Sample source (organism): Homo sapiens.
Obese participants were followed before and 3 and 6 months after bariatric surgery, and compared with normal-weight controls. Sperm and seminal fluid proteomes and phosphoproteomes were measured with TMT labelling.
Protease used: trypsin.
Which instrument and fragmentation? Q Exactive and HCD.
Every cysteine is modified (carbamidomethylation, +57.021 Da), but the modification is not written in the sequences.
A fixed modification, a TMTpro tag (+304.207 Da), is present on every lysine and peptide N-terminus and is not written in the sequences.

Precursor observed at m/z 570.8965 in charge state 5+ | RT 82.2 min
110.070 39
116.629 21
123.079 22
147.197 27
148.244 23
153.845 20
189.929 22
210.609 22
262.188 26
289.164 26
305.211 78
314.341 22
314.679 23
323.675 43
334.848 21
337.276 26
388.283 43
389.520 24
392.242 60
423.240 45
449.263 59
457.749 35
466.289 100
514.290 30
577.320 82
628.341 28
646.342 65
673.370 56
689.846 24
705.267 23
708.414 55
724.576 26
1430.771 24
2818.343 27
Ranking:
1) SGQSADSKQDLLS[+79.9663]HEQK - 0.98
PTMs: phosphorylation on S13; Elemental formula: C99[13C]21H200N27[15N]6O43P; Error: -9.8 ppm; Bonds covered: 5 of 16; Taxon: Homo sapiens; Observed mass: 2849.446 Da
Interpreted peaks:
m/z 110.070: immonium H
m/z 305.211: cleaved tag
m/z 392.242: b1
m/z 423.240: y4++
m/z 449.263: b2
m/z 457.749: y5-H3PO4++
m/z 514.290: y6-H3PO4++
m/z 577.320: b3
m/z 628.341: y8-H3PO4++
m/z 646.342: b4-H2O
m/z 708.414: y3